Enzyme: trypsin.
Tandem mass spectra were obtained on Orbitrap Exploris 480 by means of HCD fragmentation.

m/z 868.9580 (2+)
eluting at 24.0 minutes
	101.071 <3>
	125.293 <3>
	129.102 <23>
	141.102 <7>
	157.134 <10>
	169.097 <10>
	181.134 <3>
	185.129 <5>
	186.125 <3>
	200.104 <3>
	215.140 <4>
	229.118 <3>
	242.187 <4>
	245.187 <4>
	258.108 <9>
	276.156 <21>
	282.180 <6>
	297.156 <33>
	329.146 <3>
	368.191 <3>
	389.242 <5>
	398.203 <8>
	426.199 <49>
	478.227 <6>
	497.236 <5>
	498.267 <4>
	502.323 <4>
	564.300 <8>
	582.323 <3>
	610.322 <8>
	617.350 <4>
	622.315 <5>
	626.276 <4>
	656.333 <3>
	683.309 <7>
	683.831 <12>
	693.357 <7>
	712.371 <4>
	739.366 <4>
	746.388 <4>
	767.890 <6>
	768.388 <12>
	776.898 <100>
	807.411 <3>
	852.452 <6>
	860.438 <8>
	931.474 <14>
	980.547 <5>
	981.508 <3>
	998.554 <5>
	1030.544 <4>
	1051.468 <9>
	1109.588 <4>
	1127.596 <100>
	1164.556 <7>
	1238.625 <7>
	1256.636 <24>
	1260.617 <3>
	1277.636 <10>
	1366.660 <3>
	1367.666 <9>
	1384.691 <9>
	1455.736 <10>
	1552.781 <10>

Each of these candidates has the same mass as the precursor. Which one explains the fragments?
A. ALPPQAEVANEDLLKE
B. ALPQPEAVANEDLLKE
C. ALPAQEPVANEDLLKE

Option C, ALPAQEPVANEDLLKE.

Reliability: 0.99
Identified fragments: {"101.071": "Imm-Q", "141.102": "internal-PA-28", "157.134": "a2", "169.097": "internal-PA", "185.129": "b2", "200.104": "internal-AQ", "229.118": "internal-DL", "242.187": "internal-LK", "258.108": "internal-QE", "276.156": "y2", "282.180": "b3", "297.156": "internal-PAQ", "329.146": "internal-AQE", "389.242": "y3", "426.199": "internal-PAQE", "502.323": "y4", "564.300": "y10(2+)", "582.323": "a6", "610.322": "b6", "617.350": "y5", "626.276": "internal-PVANED", "746.388": "y6", "767.890": "y14-18(2+)", "768.388": "y14-17(2+)", "776.898": "y14(2+)", "860.438": "y7", "931.474": "y8", "1030.544": "y9", "1109.588": "y10-18", "1127.596": "y10", "1238.625": "y11-18", "1256.636": "y11", "1367.666": "y12-17", "1384.691": "y12", "1455.736": "y13", "1552.781": "y14"}